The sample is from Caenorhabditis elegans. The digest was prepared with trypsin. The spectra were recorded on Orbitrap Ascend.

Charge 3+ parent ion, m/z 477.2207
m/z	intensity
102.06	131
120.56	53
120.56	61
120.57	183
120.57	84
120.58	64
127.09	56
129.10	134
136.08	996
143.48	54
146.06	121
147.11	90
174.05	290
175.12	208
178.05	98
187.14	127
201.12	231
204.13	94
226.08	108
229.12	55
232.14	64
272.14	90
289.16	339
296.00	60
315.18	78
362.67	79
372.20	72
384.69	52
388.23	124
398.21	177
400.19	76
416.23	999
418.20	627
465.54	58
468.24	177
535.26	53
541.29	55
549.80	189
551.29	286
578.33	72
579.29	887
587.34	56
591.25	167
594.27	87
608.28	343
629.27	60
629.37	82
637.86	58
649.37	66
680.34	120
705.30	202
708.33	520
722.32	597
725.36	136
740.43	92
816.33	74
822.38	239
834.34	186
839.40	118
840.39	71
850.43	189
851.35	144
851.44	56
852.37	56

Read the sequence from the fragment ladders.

The precursor, m/z 477.2207 with charge state 3+, has neutral mass 1428.640 Da.

Starting from water plus a proton (19.018), the y series reads from the C-terminus:
y1 175.12: +156.10 = R
y2 289.16: +114.04 = N
y3 418.20: +129.04 = E
y4 608.28: +190.08 = W(+3.99)
y5 722.32: +114.04 = N
Delta (MH+ - last y): 707.33 = a gap, not read here

b ions: N-terminus first, starting mass one proton (1.007):
b ion 315.18: +314.17 = maybe K + W; order not shown
b ion 416.23: +101.05 = T
b ion 579.29: +163.06 = Y
b ion 708.33: +129.04 = E
b ion 822.38: +114.05 = N

So far the sequence reads (314.17 Da)TYENW[Trp->Kynurenin]ENR, with masses in place of the unread parts.

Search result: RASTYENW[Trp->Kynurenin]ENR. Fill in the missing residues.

- RAS: calculated 314.170, observed 314.17
Whole peptide: calculated 1428.638 Da, measured 1428.640.

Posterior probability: 90%
Matched peaks: 102.06 E immonium, 136.08 Y immonium, 175.12 y1, 272.14 y2-NH3, 289.16 y2, 315.18 b3, 388.23 a4, 398.21 b4-H2O, 400.19 y3-H2O, 416.23 b4, 418.20 y3, 551.29 a5, 579.29 b5, 591.25 y4-NH3, 608.28 y4, 680.34 a6, 705.30 y5-NH3, 708.33 b6, 722.32 y5, 822.38 b7, 834.34 y6-NH3